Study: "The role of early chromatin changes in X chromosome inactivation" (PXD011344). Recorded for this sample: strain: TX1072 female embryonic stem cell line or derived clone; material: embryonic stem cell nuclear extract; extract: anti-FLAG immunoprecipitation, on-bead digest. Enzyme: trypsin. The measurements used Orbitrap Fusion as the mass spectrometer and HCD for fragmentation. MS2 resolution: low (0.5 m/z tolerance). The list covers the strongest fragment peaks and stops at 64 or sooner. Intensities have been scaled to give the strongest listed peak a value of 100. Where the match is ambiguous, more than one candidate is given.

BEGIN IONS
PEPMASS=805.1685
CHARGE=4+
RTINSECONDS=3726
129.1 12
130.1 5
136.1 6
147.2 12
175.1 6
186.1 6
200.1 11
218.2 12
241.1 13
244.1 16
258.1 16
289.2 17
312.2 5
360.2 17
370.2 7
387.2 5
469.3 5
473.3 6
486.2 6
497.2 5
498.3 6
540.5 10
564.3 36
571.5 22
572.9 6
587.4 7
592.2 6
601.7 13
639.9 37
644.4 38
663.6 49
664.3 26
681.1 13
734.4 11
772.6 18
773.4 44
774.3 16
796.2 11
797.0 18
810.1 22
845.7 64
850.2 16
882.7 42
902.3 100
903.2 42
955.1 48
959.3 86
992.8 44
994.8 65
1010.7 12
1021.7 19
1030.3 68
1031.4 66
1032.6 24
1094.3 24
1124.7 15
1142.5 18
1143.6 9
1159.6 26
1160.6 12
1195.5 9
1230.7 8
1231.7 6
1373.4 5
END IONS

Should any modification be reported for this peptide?
No.

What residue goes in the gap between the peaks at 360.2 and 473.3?
The difference is 113.1, which corresponds to leucine or isoleucine (L/I), residue mass 113.1.

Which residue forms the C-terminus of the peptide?
Lysine, i.e. K.

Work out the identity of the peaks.
147.2  y1
218.2  y2
289.2  y3
360.2  y4
473.3  y5
587.4  y6
644.4  y7
773.4  y8
387.2  y8++
1159.6  y11
734.4  b6
681.1  b11++
810.1  b13++
845.7  b14++
564.3  b14+++
902.3  b15++
601.7  b15+++
959.3  b16++
639.9  b16+++
663.6  b17+++
1030.3  b18++
1094.3  b19++
1373.4  b24++
129.1  y1-H2O
200.1  y2-H2O
1142.5  y11-NH3
994.8  b17++ or y27+++
1230.7  y12 or b10-NH3
774.3  y8 13C
1143.6  y11-NH3 13C
1160.6  y11 13C

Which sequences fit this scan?
VHRLEVEKQQLEEALNAAQEEEGNLAAAK 0.99